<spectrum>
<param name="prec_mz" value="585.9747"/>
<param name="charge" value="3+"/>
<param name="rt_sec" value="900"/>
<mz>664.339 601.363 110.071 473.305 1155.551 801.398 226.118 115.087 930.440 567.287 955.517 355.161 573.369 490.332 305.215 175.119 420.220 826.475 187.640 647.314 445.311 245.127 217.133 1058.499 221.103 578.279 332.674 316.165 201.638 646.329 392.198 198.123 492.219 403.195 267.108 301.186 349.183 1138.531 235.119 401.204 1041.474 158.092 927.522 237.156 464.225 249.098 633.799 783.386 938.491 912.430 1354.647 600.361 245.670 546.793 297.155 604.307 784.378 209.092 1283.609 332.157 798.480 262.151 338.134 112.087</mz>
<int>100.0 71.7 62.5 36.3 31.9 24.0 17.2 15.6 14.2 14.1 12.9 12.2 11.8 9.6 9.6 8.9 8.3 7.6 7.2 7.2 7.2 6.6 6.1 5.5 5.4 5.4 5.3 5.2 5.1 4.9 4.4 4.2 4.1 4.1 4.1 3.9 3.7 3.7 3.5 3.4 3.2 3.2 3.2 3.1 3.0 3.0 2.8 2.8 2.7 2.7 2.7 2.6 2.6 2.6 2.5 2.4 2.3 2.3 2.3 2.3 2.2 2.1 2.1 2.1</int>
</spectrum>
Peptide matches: {"(+304.21)-PAQPQEHPFASSR": "99%"}
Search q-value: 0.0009 | Source protein: Protein transport protein Sec23B (SEC23B, Q15437) | Protein positions: 218-230 | Order not fixed by the main ion series: none
Fragment assignments: imm H (110.071); imm R-NH3 (112.087); y1-NH3 (158.092); y1 (175.119); internal QP-CO (198.123); internal QP (226.118); internal HP (235.119); y2-NH3 (245.127); internal EH-H2O (249.098); y2 (262.151); internal EH (267.108); internal AQP (297.155); intact tag (305.215); internal PFA (316.165); y3-NH3 (332.157); y6²⁺ (332.674); y3 (349.183); internal PQE (355.161); y7-H2O²⁺ (392.198); y7²⁺ (401.204); y4-NH3 (403.195); y4 (420.220); a2 (445.311); b2 (473.305); internal PQEH (492.219); b7²⁺ (546.793); y5 (567.287); a3 (573.369); y10²⁺ (578.279); b3 (601.363); y11-NH3²⁺ (633.799); y6-H2O (646.329); y6-NH3 (647.314); y6 (664.339); y7-H2O (783.386); y7-NH3 (784.378); a5 (798.480); y7 (801.398); b5 (826.475); y8-H2O (912.430); a6 (927.522); y8 (930.440); b6-NH3 (938.491); b6 (955.517); y9-NH3 (1041.474); y9 (1058.499); y10-NH3 (1138.531); y10 (1155.551); y11 (1283.609); y12 (1354.647)

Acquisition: Material from Homo sapiens was analysed. Experimental condition: material: cells. enzyme=trypsin. Precursor fragmentation: HCD.